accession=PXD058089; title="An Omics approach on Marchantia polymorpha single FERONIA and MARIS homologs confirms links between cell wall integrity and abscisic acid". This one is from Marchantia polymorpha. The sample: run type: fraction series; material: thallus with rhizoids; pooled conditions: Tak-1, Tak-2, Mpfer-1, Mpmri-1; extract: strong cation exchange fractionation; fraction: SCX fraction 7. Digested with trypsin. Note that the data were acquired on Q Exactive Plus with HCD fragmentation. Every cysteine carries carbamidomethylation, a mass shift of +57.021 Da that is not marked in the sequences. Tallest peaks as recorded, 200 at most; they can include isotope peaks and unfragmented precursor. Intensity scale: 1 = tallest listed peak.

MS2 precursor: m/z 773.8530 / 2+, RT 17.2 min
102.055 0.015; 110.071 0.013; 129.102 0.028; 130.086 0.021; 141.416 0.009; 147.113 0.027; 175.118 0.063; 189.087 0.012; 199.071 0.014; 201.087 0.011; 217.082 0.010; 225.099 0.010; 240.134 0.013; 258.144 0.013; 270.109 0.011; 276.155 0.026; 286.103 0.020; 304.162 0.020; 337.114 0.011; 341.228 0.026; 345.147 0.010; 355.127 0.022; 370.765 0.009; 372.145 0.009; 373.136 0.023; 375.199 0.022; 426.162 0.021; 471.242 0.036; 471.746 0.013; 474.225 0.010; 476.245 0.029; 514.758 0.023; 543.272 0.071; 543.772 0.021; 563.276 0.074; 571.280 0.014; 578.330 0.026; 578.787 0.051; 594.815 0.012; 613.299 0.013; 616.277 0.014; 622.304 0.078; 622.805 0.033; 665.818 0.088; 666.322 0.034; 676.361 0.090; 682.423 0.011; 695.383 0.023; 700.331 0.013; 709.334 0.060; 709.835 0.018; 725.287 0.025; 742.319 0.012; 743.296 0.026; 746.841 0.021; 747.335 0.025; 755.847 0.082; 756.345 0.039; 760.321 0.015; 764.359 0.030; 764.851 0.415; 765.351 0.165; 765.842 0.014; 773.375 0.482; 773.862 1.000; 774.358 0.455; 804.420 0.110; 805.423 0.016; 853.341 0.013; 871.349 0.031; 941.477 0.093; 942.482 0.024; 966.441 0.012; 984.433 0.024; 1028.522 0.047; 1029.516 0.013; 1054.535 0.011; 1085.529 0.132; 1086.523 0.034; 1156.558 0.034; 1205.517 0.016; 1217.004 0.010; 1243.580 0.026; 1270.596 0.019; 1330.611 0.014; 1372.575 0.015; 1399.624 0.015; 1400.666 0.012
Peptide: ESSSAGSHQLSTAER
Estimated confidence: 90%
Alternative assignments: n/a
Modified residues: none
Molecular formula: C60H99N21O27
Mass error: -6.8 ppm
Intensity explained: 45%
Observed mass: 1545.691 Da
Order taken from the database: none
Assignments: 175.118: y1; 304.162: y2; 375.199: y3; 476.245: y4; 563.276: y5; 676.361: y6; 804.420: y7; 941.477: y8; 471.242: y8^2; 1028.522: y9; 514.758: y9^2; 1085.529: y10; 543.272: y10^2; 1156.558: y11; 578.787: y11^2; 1243.580: y12; 622.304: y12^2; 1330.611: y13; 665.818: y13^2; 709.334: y14^2; 217.082: b2; 743.296: b8; 372.145: b8^2; 871.349: b9; 984.433: b10; 1372.575: b14; 613.299: y12-H2O^2; 700.331: y14-H2O^2; 199.071: b2-H2O; 286.103: b3-H2O; 373.136: b4-H2O; 725.287: b8-H2O; 853.341: b9-H2O; 102.055: a1; 189.087: a2; 764.851: p-H2O^2; 201.087: internal AE; 225.099: internal SH; 110.071: H immonium; 471.746: y8^2 M+1; 543.772: y10^2 M+1; 622.805: y12^2 M+1; 666.322: y13^2 M+1; 709.835: y14^2 M+1; 765.351: p-H2O^2 M+1; 805.423: y7 M+1; 942.482: y8 M+1